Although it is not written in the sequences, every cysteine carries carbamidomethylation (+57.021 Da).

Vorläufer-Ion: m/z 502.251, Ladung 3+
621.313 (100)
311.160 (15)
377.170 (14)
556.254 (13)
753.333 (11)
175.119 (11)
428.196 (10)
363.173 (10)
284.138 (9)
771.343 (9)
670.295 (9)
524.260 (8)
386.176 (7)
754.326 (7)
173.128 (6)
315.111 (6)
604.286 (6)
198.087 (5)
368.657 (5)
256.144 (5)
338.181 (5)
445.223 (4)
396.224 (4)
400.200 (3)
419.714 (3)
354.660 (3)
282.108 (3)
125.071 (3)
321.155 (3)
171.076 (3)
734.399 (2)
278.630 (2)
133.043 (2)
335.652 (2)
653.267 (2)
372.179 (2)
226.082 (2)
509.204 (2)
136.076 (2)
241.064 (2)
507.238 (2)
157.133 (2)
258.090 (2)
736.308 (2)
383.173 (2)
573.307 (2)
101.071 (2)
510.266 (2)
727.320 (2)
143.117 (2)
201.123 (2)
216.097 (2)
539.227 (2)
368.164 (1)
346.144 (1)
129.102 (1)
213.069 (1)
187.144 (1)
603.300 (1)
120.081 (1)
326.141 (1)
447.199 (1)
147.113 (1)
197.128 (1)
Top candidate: CPGLQNTIPWYR
Match probability: 0.99
Elemental formula: C68H101N19O18S
Monoisotopic mass: 1503.7293 Da
Cleavages seen: 10 of 11
Protein match: IgGFc-binding protein (FCGBP, Q9Y6R7)
Organism: Homo sapiens
Stretches of unproven order: C1-P2
Peaks accounted for:
| m/z | ion |
|---|---|
| 621.313 | y4 |
| 311.160 | y4++ |
| 556.254 | b5 |
| 753.333 | b7-H2O |
| 175.119 | y1 |
| 428.196 | b4 |
| 284.138 | PW internal |
| 771.343 | b7 |
| 670.295 | b6 |
| 524.260 | y3 |
| 315.111 | b3 |
| 604.286 | y4-NH3 |
| 198.087 | NT-H2O internal |
| 256.144 | PW-CO internal |
| 338.181 | y2 |
| 396.224 | PGLQ internal |
| 400.200 | a4 |
| 321.155 | y2-NH3 |
| 734.399 | y5 |
| 133.043 | a1 |
| 653.267 | b6-NH3 |
| 136.076 | immonium Y |
| 507.238 | y3-NH3 |
| 258.090 | b2 |
| 101.071 | immonium Q |
| 510.266 | PGLQN internal |
| 216.097 | NT internal |
| 539.227 | b5-NH3 |
| 603.300 | y4-H2O |
| 447.199 | PWY internal |

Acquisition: Biological source: Homo sapiens. The peptides result from digestion with trypsin. Ion dissociation was performed by HCD.